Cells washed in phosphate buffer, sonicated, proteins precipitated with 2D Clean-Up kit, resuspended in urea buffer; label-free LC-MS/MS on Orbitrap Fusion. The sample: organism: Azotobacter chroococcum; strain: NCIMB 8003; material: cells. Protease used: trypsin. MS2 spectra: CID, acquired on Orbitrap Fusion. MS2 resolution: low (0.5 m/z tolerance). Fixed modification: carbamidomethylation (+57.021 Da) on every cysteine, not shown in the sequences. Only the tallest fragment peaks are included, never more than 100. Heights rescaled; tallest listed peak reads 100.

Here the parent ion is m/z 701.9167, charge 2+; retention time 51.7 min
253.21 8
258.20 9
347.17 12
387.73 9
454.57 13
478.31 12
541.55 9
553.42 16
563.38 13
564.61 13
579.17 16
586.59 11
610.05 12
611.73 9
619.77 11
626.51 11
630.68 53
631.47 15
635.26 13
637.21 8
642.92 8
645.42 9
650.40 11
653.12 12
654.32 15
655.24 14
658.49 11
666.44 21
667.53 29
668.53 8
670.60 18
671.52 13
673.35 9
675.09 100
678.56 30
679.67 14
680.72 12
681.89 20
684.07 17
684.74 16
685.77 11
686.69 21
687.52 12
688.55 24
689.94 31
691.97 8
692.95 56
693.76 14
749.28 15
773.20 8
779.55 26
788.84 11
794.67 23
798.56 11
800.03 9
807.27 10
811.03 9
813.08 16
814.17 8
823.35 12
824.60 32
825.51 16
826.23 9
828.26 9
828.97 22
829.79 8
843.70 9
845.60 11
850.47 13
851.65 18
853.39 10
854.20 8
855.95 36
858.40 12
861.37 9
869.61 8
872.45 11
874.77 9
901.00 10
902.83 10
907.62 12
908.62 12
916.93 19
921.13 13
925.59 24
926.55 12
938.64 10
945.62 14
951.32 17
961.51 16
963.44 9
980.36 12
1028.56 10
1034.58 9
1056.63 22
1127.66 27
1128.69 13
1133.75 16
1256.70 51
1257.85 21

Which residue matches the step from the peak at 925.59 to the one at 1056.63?
The residue mass of methionine (M) is 131.04, which matches the gap of 131.04.

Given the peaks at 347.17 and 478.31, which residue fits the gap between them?
Gap 131.14: methionine (M), residue mass 131.04.

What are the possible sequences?
LRVALTGLTMAEK
Est. probability: 0.99

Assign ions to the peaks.
b2-NH3: 253.21
y3: 347.17
y4: 478.31
b5: 553.42
y5: 579.17
prec-H2O 2+: 692.95
b8: 824.60
b8 isotope: 825.51
y8: 850.47
b9-H2O: 907.62
b9: 925.59
b9 isotope: 926.55
y9: 963.44
y10: 1034.58
b10: 1056.63
b11: 1127.66
b11 isotope: 1128.69
y11: 1133.75
b12: 1256.70
b12 isotope: 1257.85

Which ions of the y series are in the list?
y3, y4, y5, y8, y9, y10 and y11.

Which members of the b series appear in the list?
b5, b8, b9, b10, b11 and b12.

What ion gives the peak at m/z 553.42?
Ion: b5. m/z: 553.42. Corresponds to the first 5 residues (LRVAL), charge 1+.